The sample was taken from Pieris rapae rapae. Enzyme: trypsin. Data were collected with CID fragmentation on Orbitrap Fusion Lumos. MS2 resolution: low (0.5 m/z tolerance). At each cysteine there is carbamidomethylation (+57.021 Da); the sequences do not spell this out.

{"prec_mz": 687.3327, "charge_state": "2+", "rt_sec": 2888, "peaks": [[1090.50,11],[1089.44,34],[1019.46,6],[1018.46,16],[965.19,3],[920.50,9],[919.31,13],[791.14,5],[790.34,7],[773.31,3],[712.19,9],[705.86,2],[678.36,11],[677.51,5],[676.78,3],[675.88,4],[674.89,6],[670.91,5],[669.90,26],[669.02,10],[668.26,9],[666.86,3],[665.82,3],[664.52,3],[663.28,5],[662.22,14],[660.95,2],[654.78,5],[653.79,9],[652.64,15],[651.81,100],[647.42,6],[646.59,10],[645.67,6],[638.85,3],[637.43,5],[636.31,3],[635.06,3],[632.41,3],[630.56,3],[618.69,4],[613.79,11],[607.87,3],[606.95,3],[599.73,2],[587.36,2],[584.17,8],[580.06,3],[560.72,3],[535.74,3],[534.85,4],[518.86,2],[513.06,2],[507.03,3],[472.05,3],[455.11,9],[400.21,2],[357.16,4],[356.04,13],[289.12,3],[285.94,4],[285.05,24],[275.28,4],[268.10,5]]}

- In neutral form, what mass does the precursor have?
  1372.651 Da, found by subtracting 1.00728 from the m/z and multiplying the difference by 2.

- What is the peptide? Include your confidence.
  FHAVEQPFENR - high, 99%

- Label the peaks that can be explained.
    285.05 b2
  289.12 y2
  356.04 b3
  357.16 b3 13C
  455.11 b4
  584.17 b5
  613.79 y10++
  662.22 y5
  663.28 y5 13C
  678.36 parent-H2O++
  712.19 b6
  773.31 y6-NH3
  790.34 y6
  919.31 y7
  920.50 y7 13C
  1018.46 y8
  1019.46 y8 13C
  1089.44 y9
  1090.50 y9 13C

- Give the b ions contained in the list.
  b2, b3, b4, b5 and b6.

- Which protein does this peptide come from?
  Stabilizer of axonemal microtubules 1 (PIBRA_LOCUS6462, A0A9P0TI85, Pieris brassicae), residues 384 to 394; it is shared, with other genes numbering 1.

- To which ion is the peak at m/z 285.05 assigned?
  What appears at m/z 285.05 is b2, namely the first 2 residues (FH), charge 1+.